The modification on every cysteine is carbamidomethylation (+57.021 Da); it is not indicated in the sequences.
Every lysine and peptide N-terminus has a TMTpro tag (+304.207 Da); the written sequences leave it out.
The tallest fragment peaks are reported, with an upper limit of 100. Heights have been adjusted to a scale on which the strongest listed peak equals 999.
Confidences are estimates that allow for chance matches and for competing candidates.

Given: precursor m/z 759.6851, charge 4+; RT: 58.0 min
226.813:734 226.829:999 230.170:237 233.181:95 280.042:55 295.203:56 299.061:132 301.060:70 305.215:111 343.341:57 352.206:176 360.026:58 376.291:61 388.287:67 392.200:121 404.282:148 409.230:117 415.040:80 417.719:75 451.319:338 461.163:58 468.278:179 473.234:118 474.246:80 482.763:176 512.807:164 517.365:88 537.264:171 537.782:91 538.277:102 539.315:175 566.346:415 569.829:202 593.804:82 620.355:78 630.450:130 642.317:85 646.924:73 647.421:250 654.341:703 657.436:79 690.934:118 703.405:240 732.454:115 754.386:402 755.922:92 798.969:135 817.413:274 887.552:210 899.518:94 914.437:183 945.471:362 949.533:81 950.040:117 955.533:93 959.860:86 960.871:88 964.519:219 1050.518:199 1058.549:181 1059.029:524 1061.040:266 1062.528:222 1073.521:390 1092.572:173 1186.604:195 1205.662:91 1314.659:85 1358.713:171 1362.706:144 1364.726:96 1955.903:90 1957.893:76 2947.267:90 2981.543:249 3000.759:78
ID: VLIEQHNTAESESPEAIKK [fairly high]
PTMs: only the fixed ones
Elemental formula: C115[13C]21H226N28[15N]6O42
Theoretical neutral mass: 3034.7121 Da
Explained intensity: 16%
Backbone bonds with an ion: 11 of 18
From protein: Putative hydrolase (Bd0407, Q6MQQ3)
Order taken from the database: E4-Q5, A9-E10, S11-E12, P14-K18
Annotated peaks: {"cleaved tag": 305.215, "a1": 376.291, "b1": 404.282, "y1": 451.319, "b6++": 512.807, "b2": 517.365, "b7++": 569.829, "b8++": 620.355, "b3": 630.450, "y6++": 647.421, "y7++": 690.934, "y9++": 798.969, "b5": 887.552, "y12++": 949.533, "y12++ M+1": 950.040}
Further peaks fit a co-eluting peptide: YADYQQIQFNHDK, 3+, precursor 760.06. Ions: b2 539.315, y2 566.346, b3 654.341, y3 703.405, y5 964.519, b6 1073.521, y6 1092.572, b7 1186.604, y7 1205.662, b8 1314.659

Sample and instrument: The specimen is from Bdellovibrio bacteriovorus HD100. Experimental condition: strain: HD100 and K-12 MG1655; material: cell pellet; genotype: wild type; medium: Ca/HEPES buffer. Protein digestion was performed with trypsin. For these measurements the instrument was Orbitrap Fusion Lumos.